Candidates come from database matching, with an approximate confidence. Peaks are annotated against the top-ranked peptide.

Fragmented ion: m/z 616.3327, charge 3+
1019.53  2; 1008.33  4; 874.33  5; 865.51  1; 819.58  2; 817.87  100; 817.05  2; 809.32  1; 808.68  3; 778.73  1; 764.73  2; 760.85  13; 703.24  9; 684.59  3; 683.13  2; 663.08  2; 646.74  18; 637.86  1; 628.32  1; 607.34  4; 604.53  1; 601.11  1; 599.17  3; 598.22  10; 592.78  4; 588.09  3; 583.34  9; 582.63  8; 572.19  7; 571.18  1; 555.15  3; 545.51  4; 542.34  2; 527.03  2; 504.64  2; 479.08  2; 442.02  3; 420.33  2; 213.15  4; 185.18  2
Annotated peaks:
* 185.18 = a2
* 213.15 = b2
* 442.02 = b4
* 504.64 = y10++
* 542.34 = b9++
* 545.51 = y15+++
* 555.15 = b5
* 582.63 = y11++
* 592.78 = b10++
* 646.74 = y12++
* 703.24 = y13++
* 760.85 = y14++
* 808.68 = y15-H2O++
* 817.87 = y15++
* 874.33 = y16++
* 1008.33 = y10
Proposed peptides:
1. VLNDIQRPFTAIMGGSK (secure, 99%)
Formula: C81H135N23O24S; Precursor mass error: -0.5 ppm; Share of listed intensity explained: 74%; Bonds covered: 9 of 16; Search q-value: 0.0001; Order not shown by the fragments: P8-F9, A11-K17

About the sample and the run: Proteins were cut into peptides with trypsin. Instrument and fragmentation method: Orbitrap Fusion Lumos, CID. Fragment tolerance: 0.5 m/z.